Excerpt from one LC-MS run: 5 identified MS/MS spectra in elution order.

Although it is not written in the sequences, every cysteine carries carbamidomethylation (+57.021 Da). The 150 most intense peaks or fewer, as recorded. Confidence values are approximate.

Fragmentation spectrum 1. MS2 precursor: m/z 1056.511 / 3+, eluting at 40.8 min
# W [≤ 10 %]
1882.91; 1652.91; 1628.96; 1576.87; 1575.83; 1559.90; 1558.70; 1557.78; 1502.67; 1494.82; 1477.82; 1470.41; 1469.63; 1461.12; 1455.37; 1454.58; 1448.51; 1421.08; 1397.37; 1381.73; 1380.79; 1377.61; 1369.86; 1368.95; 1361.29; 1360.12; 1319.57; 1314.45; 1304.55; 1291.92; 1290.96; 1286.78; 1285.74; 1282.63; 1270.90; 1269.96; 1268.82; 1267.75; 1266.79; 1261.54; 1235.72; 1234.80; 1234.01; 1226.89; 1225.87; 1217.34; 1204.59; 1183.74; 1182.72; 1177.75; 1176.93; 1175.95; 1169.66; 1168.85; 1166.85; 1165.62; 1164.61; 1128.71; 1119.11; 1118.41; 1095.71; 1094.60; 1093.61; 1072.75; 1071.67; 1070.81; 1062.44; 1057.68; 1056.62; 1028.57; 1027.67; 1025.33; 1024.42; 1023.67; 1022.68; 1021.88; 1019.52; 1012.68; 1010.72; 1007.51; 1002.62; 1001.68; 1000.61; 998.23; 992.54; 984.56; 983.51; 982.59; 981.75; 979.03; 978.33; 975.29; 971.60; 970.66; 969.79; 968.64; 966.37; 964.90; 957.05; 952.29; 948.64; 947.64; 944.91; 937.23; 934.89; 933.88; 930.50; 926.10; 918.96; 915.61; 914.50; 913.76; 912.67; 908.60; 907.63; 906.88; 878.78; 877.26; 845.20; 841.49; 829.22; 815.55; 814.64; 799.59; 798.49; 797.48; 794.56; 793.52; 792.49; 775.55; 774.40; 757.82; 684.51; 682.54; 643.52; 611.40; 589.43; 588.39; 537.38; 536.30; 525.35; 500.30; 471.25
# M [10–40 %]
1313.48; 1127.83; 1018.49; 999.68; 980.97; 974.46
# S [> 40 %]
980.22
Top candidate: DDPSQSANVLGEAQKLNDSQAPKADAQQNK
How sure: secure
Source protein: Immunoglobulin G-binding protein A (spa, P38507); Residues the ladder does not order: A7-V9, G11-E12, A13-K15, L16-D18, S19-Q20, P22-K23, A24-D25, A26-K30
Ions assigned: {"588.39": "y5", "589.43": "y5 13C", "774.40": "y7", "814.64": "y15^2+", "914.50": "b9", "915.61": "b9 13C", "978.33": "y18^2+", "980.22": "y28^3+", "982.59": "y9-17", "983.51": "y9-17 13C", "999.68": "y9", "1000.61": "y9 13C", "1018.49": "y29^3+", "1027.67": "b10", "1028.57": "b10 13C", "1070.81": "y10", "1127.83": "y21^2+", "1269.96": "y24^2+", "1285.74": "y12", "1286.78": "y12 13C", "1290.96": "b25^2+", "1313.48": "y25^2+", "1377.61": "y26^2+", "1421.08": "y27^2+"}

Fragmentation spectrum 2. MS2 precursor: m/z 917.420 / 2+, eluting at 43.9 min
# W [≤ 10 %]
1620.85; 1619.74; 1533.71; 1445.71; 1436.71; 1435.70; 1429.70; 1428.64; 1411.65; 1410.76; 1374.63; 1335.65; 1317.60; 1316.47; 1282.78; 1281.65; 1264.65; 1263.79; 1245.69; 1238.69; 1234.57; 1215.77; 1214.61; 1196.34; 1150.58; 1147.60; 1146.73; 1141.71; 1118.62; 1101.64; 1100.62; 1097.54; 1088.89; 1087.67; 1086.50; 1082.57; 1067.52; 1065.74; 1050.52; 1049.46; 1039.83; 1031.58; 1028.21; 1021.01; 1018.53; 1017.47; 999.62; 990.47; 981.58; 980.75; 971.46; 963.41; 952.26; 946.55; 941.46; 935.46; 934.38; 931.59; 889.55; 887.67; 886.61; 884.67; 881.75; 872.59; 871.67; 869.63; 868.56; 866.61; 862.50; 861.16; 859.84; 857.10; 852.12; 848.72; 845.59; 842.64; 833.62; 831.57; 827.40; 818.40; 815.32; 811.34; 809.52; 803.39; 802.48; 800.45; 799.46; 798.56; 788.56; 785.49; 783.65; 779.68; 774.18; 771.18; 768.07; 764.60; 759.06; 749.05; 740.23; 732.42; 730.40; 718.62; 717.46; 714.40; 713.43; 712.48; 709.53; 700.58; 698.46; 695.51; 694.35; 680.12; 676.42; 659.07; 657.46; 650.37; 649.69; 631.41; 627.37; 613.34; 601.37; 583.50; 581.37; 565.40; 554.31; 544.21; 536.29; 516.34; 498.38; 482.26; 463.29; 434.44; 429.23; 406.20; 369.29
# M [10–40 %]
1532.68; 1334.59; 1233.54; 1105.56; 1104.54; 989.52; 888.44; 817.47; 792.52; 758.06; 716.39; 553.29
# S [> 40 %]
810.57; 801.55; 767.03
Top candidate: CDEIPDSEPILEFNR
How sure: probable
Source protein: Protein TALPID3 (KIAA0586, Q9BVV6); Residues the ladder does not order: C1-D6, P9-R15
Ions assigned: {"730.40": "b6", "817.47": "b7", "818.40": "b7 13C", "888.44": "y7", "889.55": "y7 13C", "999.62": "y8-18", "1017.47": "y8", "1018.53": "y8 13C", "1086.50": "y9-18", "1087.67": "y9-18 13C", "1104.54": "y9", "1105.56": "y9 13C"}

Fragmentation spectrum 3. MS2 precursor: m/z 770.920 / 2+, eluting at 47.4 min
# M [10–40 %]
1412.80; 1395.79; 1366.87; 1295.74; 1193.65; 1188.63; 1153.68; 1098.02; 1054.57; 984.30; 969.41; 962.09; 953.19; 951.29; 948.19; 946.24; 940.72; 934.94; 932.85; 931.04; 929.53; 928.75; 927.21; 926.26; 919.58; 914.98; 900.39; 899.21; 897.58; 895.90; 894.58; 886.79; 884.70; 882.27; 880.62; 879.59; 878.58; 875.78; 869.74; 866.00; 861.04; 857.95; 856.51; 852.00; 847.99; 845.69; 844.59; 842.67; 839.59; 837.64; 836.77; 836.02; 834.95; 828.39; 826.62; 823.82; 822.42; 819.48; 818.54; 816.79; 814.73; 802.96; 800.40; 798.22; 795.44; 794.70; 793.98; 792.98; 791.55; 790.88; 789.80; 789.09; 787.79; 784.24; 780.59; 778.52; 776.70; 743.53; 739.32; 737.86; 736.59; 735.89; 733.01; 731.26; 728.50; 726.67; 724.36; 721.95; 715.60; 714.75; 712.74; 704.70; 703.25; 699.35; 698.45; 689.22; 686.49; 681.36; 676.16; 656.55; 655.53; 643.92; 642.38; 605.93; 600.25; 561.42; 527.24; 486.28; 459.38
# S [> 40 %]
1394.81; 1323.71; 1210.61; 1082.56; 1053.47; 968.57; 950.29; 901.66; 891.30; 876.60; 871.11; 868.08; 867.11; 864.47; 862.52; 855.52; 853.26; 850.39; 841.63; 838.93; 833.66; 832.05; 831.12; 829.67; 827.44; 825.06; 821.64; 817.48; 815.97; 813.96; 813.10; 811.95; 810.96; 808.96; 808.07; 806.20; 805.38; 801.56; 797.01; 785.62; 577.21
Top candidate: RLYQYMLNAGLAK
How sure: probable
Source protein: General transcription factor 3C polypeptide 1 (GTF3C1, Q12789); Residues the ladder does not order: R1-Q4
Ions assigned: {"459.38": "y5", "561.42": "b4", "686.49": "y7", "724.36": "b5", "817.48": "y8", "818.54": "y8 13C", "855.52": "b6", "856.51": "b6 13C", "968.57": "b7", "969.41": "b7 13C", "1082.56": "b8", "1153.68": "b9", "1193.65": "b10-17", "1210.61": "b10", "1323.71": "b11", "1394.81": "b12", "1395.79": "b12 13C"}

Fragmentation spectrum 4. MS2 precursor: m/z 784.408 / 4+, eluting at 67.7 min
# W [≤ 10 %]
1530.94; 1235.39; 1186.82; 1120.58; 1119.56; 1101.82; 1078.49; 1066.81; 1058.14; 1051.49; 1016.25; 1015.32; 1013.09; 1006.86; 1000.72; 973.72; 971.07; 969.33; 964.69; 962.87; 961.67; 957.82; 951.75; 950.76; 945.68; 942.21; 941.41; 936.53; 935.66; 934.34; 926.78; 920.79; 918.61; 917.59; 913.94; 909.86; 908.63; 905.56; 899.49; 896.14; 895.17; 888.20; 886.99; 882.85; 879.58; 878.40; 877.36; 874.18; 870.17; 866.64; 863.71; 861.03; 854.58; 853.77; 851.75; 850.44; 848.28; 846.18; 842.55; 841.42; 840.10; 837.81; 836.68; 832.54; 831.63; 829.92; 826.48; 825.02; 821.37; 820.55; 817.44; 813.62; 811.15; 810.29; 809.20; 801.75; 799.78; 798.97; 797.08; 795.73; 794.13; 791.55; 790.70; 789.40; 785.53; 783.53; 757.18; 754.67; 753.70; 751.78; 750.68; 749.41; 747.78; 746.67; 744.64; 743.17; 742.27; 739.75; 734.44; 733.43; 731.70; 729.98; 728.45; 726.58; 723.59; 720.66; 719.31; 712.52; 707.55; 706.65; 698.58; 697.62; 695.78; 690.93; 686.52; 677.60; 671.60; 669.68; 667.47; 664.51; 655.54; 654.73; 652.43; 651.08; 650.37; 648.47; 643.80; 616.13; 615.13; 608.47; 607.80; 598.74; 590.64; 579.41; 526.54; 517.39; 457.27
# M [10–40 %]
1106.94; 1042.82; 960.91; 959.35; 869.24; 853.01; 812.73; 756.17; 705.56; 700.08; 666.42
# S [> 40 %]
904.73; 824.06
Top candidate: THGIAVSPCGAYLAIITTEGMINGLHPVNK
How sure: secure
Source protein: General transcription factor 3C polypeptide 4 (GTF3C4, Q9UKN8); Residues the ladder does not order: T1-V6, P8-C9, G10-A11, I16-T17, T18-I22, N23-H26, P27-K30
Ions assigned: {"457.27": "y4", "579.41": "b6", "664.51": "b13^2+", "666.42": "b7", "667.47": "b7 13C", "700.08": "b14^2+", "705.56": "y13^2+", "756.17": "y14^2+ or b15^2+", "812.73": "y15^2+", "824.06": "y23^3+", "853.01": "y24^3+", "869.24": "y16^2+", "878.40": "y8", "879.58": "y8 13C", "904.73": "y17^2+", "960.91": "y18^2+", "1042.82": "y19^2+", "1051.49": "b11", "1106.94": "y21^2+"}

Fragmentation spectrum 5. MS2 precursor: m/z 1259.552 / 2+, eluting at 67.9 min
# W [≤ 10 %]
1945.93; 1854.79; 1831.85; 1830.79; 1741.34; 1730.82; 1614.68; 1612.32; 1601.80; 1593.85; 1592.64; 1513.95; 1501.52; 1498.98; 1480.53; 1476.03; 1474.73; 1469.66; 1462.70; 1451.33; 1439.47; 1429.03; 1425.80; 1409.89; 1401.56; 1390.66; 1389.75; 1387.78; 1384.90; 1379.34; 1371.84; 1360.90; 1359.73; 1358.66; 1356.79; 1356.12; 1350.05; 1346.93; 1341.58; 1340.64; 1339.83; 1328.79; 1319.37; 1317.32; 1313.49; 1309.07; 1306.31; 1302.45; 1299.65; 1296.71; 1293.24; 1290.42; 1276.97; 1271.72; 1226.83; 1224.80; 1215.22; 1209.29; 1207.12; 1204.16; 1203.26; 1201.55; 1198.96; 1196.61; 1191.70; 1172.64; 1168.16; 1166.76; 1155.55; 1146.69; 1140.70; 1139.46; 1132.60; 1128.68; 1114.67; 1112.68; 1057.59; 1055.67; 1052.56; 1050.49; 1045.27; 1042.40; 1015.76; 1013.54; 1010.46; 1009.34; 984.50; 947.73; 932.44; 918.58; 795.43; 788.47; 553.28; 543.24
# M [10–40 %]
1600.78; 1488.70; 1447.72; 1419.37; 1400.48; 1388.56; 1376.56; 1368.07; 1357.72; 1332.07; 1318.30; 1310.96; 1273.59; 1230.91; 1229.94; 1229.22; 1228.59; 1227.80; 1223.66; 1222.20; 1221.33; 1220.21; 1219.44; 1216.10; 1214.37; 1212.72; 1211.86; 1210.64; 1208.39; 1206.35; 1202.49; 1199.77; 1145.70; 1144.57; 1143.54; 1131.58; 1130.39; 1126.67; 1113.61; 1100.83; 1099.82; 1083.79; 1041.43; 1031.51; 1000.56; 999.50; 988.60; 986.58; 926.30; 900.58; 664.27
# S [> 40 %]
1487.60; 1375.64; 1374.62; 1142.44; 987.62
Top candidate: VSSDALDTELLTMTDMMSEDEGK
How sure: secure
Source protein: Zinc finger MYM-type protein 2 (ZMYM2, Q9UBW7); Residues the ladder does not order: V1-L6, T8-E9, S18-K23
Ions assigned: {"664.27": "y6", "795.43": "y7", "926.30": "y8", "1013.54": "b10-18", "1031.51": "b10", "1041.43": "y9", "1042.40": "y9 13C", "1126.67": "b11-18", "1142.44": "y10", "1143.54": "y10 13C", "1144.57": "b11", "1145.70": "b11 13C", "1273.59": "y11", "1374.62": "y12", "1375.64": "y12 13C", "1469.66": "y13-18", "1487.60": "y13", "1488.70": "y13 13C", "1592.64": "b15", "1600.78": "y14", "1601.80": "y14 13C", "1830.79": "y16", "1831.85": "y16 13C", "1854.79": "b17", "1945.93": "y17"}

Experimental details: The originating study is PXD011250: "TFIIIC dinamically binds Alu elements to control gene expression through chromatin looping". Sample: Homo sapiens. Recorded for this sample: extract: chromatin immunoprecipitation, on-bead tryptic digest. Protease: trypsin. Note that the data were acquired on LTQ Orbitrap Velos with CID fragmentation. The fragment scans are low resolution (about ±0.5 m/z).